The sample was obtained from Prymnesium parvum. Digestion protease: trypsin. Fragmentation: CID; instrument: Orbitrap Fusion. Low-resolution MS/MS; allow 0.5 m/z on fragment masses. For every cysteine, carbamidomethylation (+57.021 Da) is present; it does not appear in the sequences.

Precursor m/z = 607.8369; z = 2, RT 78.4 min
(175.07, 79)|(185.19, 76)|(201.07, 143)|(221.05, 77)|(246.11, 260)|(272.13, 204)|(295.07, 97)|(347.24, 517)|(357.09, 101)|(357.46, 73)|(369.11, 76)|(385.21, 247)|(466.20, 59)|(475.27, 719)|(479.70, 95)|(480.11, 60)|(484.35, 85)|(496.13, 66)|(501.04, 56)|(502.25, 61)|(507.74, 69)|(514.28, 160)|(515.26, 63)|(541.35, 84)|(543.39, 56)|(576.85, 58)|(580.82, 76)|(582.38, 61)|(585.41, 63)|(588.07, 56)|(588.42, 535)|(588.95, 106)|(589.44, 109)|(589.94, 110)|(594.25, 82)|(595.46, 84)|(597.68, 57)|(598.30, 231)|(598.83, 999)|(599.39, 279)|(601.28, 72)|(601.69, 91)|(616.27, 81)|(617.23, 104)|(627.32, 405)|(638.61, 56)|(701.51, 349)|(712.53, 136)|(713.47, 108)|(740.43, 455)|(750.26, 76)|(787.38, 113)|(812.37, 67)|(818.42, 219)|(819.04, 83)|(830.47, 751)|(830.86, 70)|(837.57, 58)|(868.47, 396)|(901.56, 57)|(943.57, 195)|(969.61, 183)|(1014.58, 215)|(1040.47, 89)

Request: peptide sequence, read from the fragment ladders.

A neutral mass of 1213.659 Da follows from the precursor at m/z 607.8369 with charge 2+.

The y-ion series, read from the C-terminus, with a start of 19.018 (water plus a proton):
y1 175.07: +156.05 = R
y2 246.11: +71.04 = A
y3 347.24: +101.13 = T
y4 475.27: +128.03 = K/Q
y5 588.42: +113.15 = L/I
y6 701.51: +113.09 = L/I
y7 830.47: +128.96 = E
y8 943.57: +113.10 = L/I
y9 1014.58: +71.01 = A
Gap from the last y ion to MH+: 200.09 = possibly A + E, or L/I + S, or T + V (order not shown)

The b series goes from the N-terminus, and its starting value is a proton (1.007):
b2 201.07: +200.06 = possibly A + E, or L/I + S, or T + V (order not shown)
b3 272.13: +71.06 = A
b4 385.21: +113.08 = L/I
b5 514.28: +129.07 = E
b6 627.32: +113.04 = L/I
b7 740.43: +113.11 = L/I
b8 868.47: +128.04 = K/Q
b9 969.61: +101.14 = T
b10 1040.47: +70.86 = A
Remaining mass between the last b ion and MH+ - H2O: 156.19 = R

These singly charged ions give only part of the sequence: (200.06 Da)ALELL(K/Q)TAR. Leu and Ile weigh the same, so both are written L.

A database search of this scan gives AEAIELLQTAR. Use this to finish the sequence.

Gap 200.06 -> AE (200.080)
Total: 1213.667 Da calculated, 1213.659 Da from the precursor.

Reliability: 0.99
Fragment annotation: 598.83 [parent-H2O++], 830.47 [y7], 475.27 [y4], 588.42 [y5], 347.24 [y3], 740.43 [b7], 627.32 [b6], 868.47 [b8], 701.51 [y6], 246.11 [y2], 385.21 [b4], 1014.58 [y9], 272.13 [b3], 943.57 [y8], 969.61 [b9], 514.28 [b5], 201.07 [b2], 1040.47 [b10], 175.07 [y1], 507.74 [y9++], 812.37 [y7-H2O], 515.26 [b5 isotope]